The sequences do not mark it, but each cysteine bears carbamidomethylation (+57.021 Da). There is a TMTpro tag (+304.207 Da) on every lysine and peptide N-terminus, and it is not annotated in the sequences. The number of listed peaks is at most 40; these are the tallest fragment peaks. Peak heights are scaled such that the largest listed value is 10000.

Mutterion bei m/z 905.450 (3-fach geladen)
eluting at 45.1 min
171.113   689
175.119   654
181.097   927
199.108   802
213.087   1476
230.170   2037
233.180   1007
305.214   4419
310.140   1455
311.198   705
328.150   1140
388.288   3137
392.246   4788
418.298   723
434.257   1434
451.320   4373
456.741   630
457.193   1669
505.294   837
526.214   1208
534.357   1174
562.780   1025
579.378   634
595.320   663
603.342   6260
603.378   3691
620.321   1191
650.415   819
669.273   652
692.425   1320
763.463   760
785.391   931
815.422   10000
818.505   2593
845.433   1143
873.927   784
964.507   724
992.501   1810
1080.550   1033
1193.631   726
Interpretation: SPNPDPTEESVLDDSAASM[Oxidation]K (0.60); else other (0.40)
Precursor neutral mass: 2713.328 Da
Annotated peaks: 305.214 whole tag | 310.140 int(PDP) | 328.150 int(PTE) | 392.246 b1 | 451.320 y1 | 457.193 int(PTEE) | 534.357 y2-CH4SO | 603.342 b3 | 620.321 y9-H2O(2+) | 669.273 int(PDPTEE) | 692.425 y4-CH4SO | 763.463 y5-CH4SO | 815.422 b5 | 1080.550 y8-CH4SO | 1193.631 y9-CH4SO

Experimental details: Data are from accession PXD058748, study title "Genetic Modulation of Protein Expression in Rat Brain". Sample from Rattus norvegicus. The proteins were cleaved with trypsin. Tandem mass spectra were obtained on Orbitrap Fusion by means of HCD fragmentation.